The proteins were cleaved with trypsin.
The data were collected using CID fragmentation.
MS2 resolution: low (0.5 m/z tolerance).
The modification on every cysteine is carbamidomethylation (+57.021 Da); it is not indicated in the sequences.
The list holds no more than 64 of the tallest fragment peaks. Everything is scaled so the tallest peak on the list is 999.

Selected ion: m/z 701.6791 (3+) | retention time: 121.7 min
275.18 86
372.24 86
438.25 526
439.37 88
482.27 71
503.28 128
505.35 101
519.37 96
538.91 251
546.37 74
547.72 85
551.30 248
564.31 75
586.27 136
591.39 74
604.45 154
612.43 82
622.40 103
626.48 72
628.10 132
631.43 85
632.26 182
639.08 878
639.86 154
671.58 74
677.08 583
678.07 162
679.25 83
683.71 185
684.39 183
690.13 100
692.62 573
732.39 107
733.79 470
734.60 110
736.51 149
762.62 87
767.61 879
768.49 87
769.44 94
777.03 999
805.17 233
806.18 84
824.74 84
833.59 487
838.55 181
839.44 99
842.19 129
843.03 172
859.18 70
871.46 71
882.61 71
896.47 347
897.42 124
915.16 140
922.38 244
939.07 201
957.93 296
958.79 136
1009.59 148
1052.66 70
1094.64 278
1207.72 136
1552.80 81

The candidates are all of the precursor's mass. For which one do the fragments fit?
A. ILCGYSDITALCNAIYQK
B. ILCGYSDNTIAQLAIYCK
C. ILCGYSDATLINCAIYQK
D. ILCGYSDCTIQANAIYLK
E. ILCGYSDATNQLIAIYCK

Option A.

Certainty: 0.99
What each peak is: 777.03 is b14^2; 639.08 is y11-H2O^2; 438.25 is y3; 833.59 is b15^2; 896.47 is y7; 1094.64 is b10; 538.91 is b10-H2O^2; 551.30 is y4; 922.38 is b8; 939.07 is y16^2; 684.39 is b12^2; 604.45 is b11^2 or y5-H2O; 736.51 is y6; 1009.59 is y8; 915.16 is b16^2; 1207.72 is b11; 503.28 is b9-H2O^2; 897.42 is y7 13C; 732.39 is b13-H2O^2; 622.40 is y5; 505.35 is y8^2; 439.37 is y3 13C; 275.18 is y2; 547.72 is b10^2; 1552.80 is b14; 591.39 is y10^2; 859.18 is y15^2